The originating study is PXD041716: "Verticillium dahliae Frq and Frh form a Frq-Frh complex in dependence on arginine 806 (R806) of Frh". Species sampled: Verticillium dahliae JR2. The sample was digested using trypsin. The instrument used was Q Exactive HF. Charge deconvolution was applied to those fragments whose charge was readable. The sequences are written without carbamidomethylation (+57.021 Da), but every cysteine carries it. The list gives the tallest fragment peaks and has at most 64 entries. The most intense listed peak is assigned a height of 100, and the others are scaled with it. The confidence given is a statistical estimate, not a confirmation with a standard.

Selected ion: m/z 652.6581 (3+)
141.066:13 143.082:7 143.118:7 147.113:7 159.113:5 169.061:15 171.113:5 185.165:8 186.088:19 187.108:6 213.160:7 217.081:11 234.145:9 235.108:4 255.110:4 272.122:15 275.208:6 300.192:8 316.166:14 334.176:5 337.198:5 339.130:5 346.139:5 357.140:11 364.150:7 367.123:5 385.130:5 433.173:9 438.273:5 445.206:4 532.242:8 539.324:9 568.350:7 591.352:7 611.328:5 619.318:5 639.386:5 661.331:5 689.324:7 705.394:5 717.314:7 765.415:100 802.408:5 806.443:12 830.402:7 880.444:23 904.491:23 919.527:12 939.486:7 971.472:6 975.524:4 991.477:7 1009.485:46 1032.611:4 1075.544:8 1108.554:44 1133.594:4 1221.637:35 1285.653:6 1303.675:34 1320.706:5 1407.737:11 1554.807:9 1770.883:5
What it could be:
* ANSEFSVLVEDPETYKK: confident, 99%
Precursor mass error: +0.0 ppm | Explained intensity: 66% | Bonds covered: 13 of 16 | Protein match: Ribosome maturation protein SDO1/SBDS N-terminal domain-containing protein (BJF96_g7430, A0A2J8BWQ4) | Protein positions: 16-32 | Precursor neutral mass: 1954.952 Da | Peptide ends: one end was not made by the enzyme | Order not shown by the fragments: A1-N2, S3-E4, P12-E13
Ions assigned: y1 = 147.113 | y2 = 275.208 | y3 = 438.273 | y4 = 539.324 | y6 = 765.415 | y7 = 880.444 | y8 = 1009.485 | y9 = 1108.554 | y10 = 1221.637 | y10^2 = 611.328 | y11 = 1320.706 | y12 = 1407.737 | y13 = 1554.807 | y15 = 1770.883 | b2 = 186.088 | y8-18 = 991.477 | y11-17 = 1303.675 | b2-17 = 169.061 | b3-18 = 255.110 | b8-18 = 830.402 | int SV-28 = 159.113 | int VL-28 = 185.165 | int SV = 187.108 | int VL = 213.160 | int SE = 217.081 | int FS = 235.108 | int SVL = 300.192 | int FSV-18 = 316.166 | int FSV = 334.176 | int SEF-18 = 346.139 | int SEF = 364.150